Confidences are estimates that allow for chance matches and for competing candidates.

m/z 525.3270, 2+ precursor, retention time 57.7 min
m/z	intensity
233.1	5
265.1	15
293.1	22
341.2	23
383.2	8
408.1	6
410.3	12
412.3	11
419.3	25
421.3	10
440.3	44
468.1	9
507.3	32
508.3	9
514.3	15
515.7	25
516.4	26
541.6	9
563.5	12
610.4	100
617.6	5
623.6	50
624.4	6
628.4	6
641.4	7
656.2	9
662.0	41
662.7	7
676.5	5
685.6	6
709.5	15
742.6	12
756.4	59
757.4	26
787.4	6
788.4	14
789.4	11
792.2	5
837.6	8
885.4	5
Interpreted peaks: y6 610.4; y7 +V 709.5; y8 +Q 837.6; y8 2+ 419.3; b3 +LVQ 341.2; b4 +V 440.3; b8-NH3 787.4; a4 412.3; parent-H2O 2+ 516.4
ID: LVQVPAPVAR
Confidence: 90%
Alternatives: none
Source protein: Adenine deaminase (adeC, P39761)
Neutral mass: 1048.639 Da

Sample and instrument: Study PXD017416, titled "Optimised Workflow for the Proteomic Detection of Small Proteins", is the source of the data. The sample analysed here came from Bacillus subtilis subsp. subtilis str. 168. Experimental condition: strain: 168 trp+; material: cells; extract: trypsin digest; method: LTQ Orbitrap Elite, CID. The protease used was trypsin. Tandem mass spectra were obtained by CID. Fragment tolerance: 0.5 m/z.